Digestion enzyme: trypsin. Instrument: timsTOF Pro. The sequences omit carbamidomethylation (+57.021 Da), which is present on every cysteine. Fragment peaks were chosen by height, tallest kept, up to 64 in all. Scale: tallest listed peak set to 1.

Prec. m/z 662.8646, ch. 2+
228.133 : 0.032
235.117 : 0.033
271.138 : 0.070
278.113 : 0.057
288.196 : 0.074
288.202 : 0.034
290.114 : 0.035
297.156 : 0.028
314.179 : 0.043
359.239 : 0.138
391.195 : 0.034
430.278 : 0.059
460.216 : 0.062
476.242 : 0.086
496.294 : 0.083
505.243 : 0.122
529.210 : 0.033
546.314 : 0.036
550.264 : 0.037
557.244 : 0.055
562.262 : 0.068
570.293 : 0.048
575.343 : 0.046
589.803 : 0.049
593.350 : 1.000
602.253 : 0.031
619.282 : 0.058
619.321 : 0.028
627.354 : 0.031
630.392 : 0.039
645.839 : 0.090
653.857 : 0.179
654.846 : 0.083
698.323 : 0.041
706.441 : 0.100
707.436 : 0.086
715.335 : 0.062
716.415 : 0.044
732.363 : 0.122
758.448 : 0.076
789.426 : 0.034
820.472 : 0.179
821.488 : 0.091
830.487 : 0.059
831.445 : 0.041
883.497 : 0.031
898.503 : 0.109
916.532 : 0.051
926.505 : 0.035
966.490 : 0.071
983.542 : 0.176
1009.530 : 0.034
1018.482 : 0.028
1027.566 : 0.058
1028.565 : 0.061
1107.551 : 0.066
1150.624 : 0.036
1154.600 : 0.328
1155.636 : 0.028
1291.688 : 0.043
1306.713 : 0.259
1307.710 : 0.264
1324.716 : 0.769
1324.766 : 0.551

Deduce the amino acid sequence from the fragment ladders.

In neutral form, the 2+ precursor at m/z 662.8646 has a mass of 1323.715 Da.

The y ions, taken from the C-terminus, build up from water plus a proton (19.018):
y2 288.202: +269.184 = a gap that fits L/I + R (order open)
y3 359.239: +71.037 = A
y4 496.294: +137.055 = H
y5 593.350: +97.056 = P
y6 706.441: +113.091 = L/I
y7 820.472: +114.031 = N
y8 983.542: +163.070 = Y
y10 1154.600: +171.058 = a gap that fits G + N (order open)
Final y -> MH+: 170.12 = a gap that fits A + V, or G + L/I (order open)

Reading from the N-terminal end, the b series starts at a proton (1.007):
b? 228.133: +227.126 = a gap that fits A + R, or L/I + N, or Q + V (order open)
b? 505.243: +277.110 = a gap that fits N + Y (order open)
b? 619.282: +114.039 = N
b? 732.363: +113.081 = L/I
b? 966.490: +234.127 = a gap that fits H + P (order open)
Last b ion to whole peptide (MH+, less water): 340.22 = residues not identified by this step

Joining the ladders at b 228.133 and y 1154.600: 57.00 = G
Joining the ladders at b 228.133 and y 983.542: 114.05 = N

Result: [170.12]GNYNLPHA[269.184], incomplete where a mass is shown. L stands for leucine or isoleucine, which have the same mass.

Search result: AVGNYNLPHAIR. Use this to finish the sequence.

AV weighs 170.106, for the gap of 170.12.
IR weighs 269.185, for the gap of 269.184.
Its calculated mass is 1323.705 Da, and the precursor gives 1323.715.

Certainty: secure, 99%
Assigned peaks: 593.350 y5, 1324.716 precursor, 1154.600 y10, 653.857 precursor-H2O 2+, 820.472 y7, 983.542 y8, 359.239 y3, 732.363 b7, 505.243 b5, 706.441 y6, 496.294 y4, 966.490 b9, 271.138 int VGN, 715.335 b7-NH3, 619.282 b6, 288.202 y2, 391.195 int YNL, 228.133 b3, 602.253 b6-NH3